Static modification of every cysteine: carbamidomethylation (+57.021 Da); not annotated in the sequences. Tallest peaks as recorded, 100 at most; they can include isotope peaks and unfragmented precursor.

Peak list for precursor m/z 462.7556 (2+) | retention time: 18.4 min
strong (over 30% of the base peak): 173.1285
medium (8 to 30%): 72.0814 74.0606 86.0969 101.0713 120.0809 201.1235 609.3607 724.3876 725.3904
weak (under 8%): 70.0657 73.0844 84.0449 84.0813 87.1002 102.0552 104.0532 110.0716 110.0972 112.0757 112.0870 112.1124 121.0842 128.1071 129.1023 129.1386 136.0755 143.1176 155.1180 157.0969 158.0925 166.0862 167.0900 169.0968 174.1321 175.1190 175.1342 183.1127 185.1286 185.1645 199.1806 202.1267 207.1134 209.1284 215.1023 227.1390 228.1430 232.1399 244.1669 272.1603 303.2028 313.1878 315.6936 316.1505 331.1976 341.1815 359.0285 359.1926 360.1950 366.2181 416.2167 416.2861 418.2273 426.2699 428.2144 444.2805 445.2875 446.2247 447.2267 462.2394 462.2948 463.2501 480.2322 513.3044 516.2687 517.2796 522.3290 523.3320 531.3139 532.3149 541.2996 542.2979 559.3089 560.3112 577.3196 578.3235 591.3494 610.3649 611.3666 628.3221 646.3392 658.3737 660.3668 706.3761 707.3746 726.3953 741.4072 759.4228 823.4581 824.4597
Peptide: TVDVSLYK, 0.80
Marked peaks:
173.1285  a2
724.3876  y6
201.1235  b2
72.0814  imm. V
609.3607  y5
725.3904  y6 13C
86.0969  imm. L/I
74.0606  a1
174.1321  a2 13C
610.3649  y5 13C
129.1023  y1-H2O
84.0813  imm. K-NH3
706.3761  y6-H2O
726.3953  y6 13C2
202.1267  b2 13C
136.0755  imm. Y
183.1127  b2-H2O
707.3746  y6-H2O 13C
823.4581  y7
215.1023  int VD
591.3494  y5-H2O
316.1505  b3
87.1002  imm. L/I 13C
611.3666  y5 13C2
73.0844  imm. V 13C
824.4597  y7 13C
175.1342  a2 13C2

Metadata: Source organism: Mus musculus. The sample: strain: C57BL/6; material: liver; health: healthy adult male; extract: tryptic and Lys-C peptides; mix: light and heavy dimethyl-labelled liver digest 1:1. The protease used was trypsin. Data acquired on Q Exactive.